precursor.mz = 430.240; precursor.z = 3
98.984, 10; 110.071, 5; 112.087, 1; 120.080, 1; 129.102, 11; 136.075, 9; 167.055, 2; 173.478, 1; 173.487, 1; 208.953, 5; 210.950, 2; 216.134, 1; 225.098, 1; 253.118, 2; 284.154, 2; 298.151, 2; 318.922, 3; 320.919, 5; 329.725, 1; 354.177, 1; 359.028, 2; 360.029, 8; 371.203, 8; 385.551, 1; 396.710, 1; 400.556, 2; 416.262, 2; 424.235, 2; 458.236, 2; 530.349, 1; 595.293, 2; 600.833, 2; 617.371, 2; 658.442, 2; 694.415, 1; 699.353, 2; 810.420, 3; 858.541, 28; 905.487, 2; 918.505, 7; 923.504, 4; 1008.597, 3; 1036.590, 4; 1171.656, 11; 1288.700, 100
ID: RVDSHSKILYA (high, 99%)
Modified residues: none
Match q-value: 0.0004
Protein: COP9 signalosome complex subunit 1 (GPS1, Q13098)
Taxon: Homo sapiens
Measured neutral mass: 1287.698 Da
Fragment matches: 1288.700 precursor; 136.075 immonium Y; 371.203 b3; 918.505 y8; 110.071 immonium H; 923.504 b8; 1036.590 b9; 1008.597 a9; 810.420 b7; 424.235 precursor-H2O+++; 905.487 b8-H2O; 253.118 y2; 458.236 b4; 595.293 b5; 298.151 b5++; 694.415 y6; 354.177 b3-NH3; 112.087 immonium R-NH3; 396.710 b7-H2O++; 120.080 b2-NH3++

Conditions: The sample is from Homo sapiens. Digestion protocol: none (no protease). Recorded on Orbitrap Fusion.